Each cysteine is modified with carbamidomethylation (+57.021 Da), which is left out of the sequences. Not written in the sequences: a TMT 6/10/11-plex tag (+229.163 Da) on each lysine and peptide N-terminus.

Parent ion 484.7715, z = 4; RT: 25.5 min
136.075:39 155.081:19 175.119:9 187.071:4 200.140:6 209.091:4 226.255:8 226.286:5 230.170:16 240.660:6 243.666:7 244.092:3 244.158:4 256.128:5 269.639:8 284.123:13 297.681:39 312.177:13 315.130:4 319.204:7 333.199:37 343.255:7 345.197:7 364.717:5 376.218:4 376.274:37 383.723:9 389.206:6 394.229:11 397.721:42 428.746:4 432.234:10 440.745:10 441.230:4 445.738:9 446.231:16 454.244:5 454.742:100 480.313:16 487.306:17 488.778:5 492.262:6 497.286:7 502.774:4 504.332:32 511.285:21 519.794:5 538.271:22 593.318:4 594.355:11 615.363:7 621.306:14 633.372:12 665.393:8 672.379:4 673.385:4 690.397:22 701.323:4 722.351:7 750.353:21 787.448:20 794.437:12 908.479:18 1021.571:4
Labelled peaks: 454.742 b6^2, 397.721 b5^2, 297.681 b3^2, 333.199 b4^2, 376.274 y1, 504.332 y2, 690.397 y4, 511.285 b7^2, 787.448 y5, 155.081 internal-PG, 908.479 b6, 487.306 y2-NH3, 446.231 b6-NH3^2, 480.313 b2, 230.170 intact tag, 284.123 internal-PGE, 794.437 b5, 633.372 y3, 394.229 y5^2, 594.355 b3, 445.738 b6-H2O^2, 665.393 b4, 343.255 b1, 615.363 y3-H2O, 389.206 b5-NH3^2, 240.660 b2^2, 1021.571 b7, 244.158 y2-NH3^2, 315.130 internal-NAE, 187.071 internal-GE, 502.774 b7-NH3^2, 244.092 internal-EN
Rank 1: IHNAENIQPGEQK
How sure: 0.99
PTMs: only the fixed ones
Precursor error: -0.6 ppm
Intensity explained: 68%
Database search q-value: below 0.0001
Protein's organism: Homo sapiens
Neutral mass: 1935.057 Da
Residues the ladder does not order: none

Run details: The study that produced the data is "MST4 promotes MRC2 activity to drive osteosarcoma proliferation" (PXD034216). Sample from Homo sapiens. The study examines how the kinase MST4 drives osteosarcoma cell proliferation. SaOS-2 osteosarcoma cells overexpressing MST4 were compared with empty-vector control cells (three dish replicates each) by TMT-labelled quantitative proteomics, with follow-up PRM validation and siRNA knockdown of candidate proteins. Recorded for this sample: strain: SaOS-2; material: osteosarcoma cells; tmt mix: MST4 overexpression and empty vector control, three replicates each. Peptides were produced with trypsin as the protease. MS2 spectra: HCD, acquired on Orbitrap Fusion.